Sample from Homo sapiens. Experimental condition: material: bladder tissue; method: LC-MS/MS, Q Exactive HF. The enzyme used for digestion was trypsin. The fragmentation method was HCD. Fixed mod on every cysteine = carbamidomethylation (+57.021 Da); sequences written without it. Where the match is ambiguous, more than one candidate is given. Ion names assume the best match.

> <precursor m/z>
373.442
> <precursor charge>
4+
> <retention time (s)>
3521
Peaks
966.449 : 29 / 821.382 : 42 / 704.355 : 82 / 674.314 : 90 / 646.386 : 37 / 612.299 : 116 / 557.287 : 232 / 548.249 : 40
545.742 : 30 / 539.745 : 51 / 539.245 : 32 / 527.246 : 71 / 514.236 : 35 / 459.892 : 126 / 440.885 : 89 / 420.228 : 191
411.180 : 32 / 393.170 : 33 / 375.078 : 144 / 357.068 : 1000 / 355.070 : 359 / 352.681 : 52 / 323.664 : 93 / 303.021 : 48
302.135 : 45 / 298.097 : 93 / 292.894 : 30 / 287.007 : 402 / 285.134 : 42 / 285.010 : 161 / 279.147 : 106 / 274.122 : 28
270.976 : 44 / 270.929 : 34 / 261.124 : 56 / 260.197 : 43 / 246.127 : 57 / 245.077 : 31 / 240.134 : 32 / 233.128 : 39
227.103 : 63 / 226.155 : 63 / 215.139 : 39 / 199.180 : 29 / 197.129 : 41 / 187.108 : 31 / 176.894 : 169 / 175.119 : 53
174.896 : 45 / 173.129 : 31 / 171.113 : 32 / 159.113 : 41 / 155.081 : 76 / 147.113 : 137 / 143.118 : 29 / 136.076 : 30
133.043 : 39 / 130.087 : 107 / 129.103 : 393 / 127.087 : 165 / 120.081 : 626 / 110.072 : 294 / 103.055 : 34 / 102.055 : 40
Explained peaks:
147.113 y1
260.197 y2
420.228 y3
557.287 y4
279.147 y4^2
704.355 y5
352.681 y5^2
966.449 y7
548.249 y8^2
612.299 y9^2
440.885 y10^3
459.892 y11^3
171.113 b2
129.103 y1-H2O
130.087 y1-NH3
539.245 y8-H2O^2
143.118 a2
411.180 internal HCL
102.055 imm. E
110.072 imm. H
120.081 imm. F
133.043 imm. C(cam)
Leading candidate: IGPKEDFFHCLK (99%)
Modified residues: only the fixed ones
Monoisotopic mass: 1489.7388 Da
Intensity explained: 42%
Bond coverage: 10 of 11
From protein: RING finger and CHY zinc finger domain-containing protein 1 (RCHY1, Q96PM5)
Organism: Homo sapiens